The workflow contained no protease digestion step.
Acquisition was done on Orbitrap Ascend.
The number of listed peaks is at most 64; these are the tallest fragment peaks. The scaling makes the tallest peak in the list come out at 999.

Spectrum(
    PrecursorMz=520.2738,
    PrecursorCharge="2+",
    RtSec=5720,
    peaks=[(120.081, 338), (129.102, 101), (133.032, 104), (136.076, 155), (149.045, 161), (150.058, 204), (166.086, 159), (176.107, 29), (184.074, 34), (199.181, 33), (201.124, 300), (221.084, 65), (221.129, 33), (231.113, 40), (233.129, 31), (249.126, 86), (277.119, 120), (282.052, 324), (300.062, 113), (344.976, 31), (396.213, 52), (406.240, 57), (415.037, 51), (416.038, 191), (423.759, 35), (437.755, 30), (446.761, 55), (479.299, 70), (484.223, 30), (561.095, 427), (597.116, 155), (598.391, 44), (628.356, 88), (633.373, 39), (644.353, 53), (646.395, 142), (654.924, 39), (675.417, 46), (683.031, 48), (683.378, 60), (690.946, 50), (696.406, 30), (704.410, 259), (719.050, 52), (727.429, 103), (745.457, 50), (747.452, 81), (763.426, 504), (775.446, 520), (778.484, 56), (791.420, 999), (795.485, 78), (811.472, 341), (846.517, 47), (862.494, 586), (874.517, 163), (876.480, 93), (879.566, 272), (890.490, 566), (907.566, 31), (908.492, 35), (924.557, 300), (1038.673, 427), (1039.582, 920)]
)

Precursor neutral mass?
Multiplying (m/z − 1.00728) by 2 gives a neutral mass of 1038.533 Da.

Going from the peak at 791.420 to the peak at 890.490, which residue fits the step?
The separation is 99.070, consistent with valine (V) at residue mass 99.068.

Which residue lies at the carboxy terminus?
M = methionine.

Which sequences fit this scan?
YPRLGGFVM
Certainty: very high

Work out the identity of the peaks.
150.058: y1 +M, 249.126: y2 +V, 876.480: y8, 644.353: b6, 791.420: b7 +F, 396.213: b7^2, 890.490: b8 +V, 233.129: a2, 763.426: a7, 862.494: a8, 628.356: int. PRLGGF, 120.081: immonium F, 136.076: immonium Y